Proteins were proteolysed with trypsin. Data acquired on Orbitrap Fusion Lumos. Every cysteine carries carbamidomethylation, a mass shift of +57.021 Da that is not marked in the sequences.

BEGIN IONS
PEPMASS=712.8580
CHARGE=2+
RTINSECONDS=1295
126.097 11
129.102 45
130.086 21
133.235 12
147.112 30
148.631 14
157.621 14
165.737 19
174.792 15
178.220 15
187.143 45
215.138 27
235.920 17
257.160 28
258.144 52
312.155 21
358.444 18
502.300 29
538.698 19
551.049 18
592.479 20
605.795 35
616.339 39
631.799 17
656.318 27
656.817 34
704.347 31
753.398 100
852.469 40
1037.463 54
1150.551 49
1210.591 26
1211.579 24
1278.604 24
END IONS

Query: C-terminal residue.
Lysine, i.e. K.

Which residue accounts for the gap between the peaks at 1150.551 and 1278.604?
Peak-to-peak difference 128.053; matches glutamine (Q), residue mass 128.059.

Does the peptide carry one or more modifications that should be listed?
None.

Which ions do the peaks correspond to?
y1-H2O	129.102
y1-NH3	130.086
y1	147.112
a2	187.143
b2	215.138
y2-H2O	257.160
y2-NH3	258.144
b3-H2O	312.155
y4	502.300
y10++	605.795
y5	616.339
y11++	656.318
y11++ isotope	656.817
precursor-NH3++	704.347
y6	753.398
y7	852.469
b9	1037.463
b10	1150.551
y10	1210.591
b11	1278.604

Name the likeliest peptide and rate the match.
LTDDQVHNNIQK
Conf.: 99%

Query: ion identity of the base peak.
The signal at m/z 753.398 corresponds to y6, namely the last 6 residues (HNNIQK), charge 1+.

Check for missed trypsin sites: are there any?
Zero.

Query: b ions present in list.
b2, b9, b10 and b11.